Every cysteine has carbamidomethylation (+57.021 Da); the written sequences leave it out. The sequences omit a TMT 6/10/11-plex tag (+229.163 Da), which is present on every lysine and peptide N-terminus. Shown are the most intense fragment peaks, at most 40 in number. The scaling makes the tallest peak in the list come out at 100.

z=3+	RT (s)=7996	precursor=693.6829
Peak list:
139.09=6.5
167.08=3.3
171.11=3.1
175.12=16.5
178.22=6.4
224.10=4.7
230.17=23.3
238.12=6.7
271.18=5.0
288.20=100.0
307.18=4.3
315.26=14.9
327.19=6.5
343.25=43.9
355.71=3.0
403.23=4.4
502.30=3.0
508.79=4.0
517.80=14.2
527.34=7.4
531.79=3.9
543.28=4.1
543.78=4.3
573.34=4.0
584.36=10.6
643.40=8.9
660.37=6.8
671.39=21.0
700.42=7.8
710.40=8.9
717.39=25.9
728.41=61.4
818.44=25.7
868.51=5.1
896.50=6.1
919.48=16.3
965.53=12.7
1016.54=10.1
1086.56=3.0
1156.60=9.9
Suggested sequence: LPSGSGPAS[+79.9663]PTTGSAVDIR, high
Modified residues: phosphorylation on S9 | Molecular formula: C82[13C]4H145N23[15N]O33P | Calculated mass: 2078.0248 Da | Error: +1.0 ppm | Matched intensity: 88% | Bond coverage: 16 of 18 | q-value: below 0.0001 | Organism: Mus musculus | Residues the ladder does not order: P2-S3, P7-A8
Matched peaks: int. AV 171.11; y1 175.12; whole tag 230.17; y2-NH3 271.18; y2 288.20; a1 315.26; b1 343.25; y3 403.23; y4 502.30; b3 527.34; y11-H3PO4(2+) 543.28; y11-H3PO4(2+)+i 543.78; y5 573.34; b4 584.36; a5 643.40; y6 660.37; b5 671.39; a6 700.42; b6-H2O 710.40; y7 717.39; b6 728.41; y8 818.44; a8 868.51; b8 896.50; y9 919.48; b9-H3PO4 965.53; y10 1016.54; y12-H3PO4 1156.60

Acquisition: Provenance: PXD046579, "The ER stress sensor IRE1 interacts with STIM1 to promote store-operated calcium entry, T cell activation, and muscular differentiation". The sample originates from Mus musculus. Experimental condition: strain: mouse embryonic fibroblasts; material: cells; medium: 25 mM glucose medium; extract: Fe-NTA phosphopeptide enrichment; mixed genotypes: IRE1 knockout and IRE1 knockout with IRE1-HA re-expression. Proteolysis: trypsin. The measurements used Orbitrap Fusion Lumos as the mass spectrometer and HCD for fragmentation.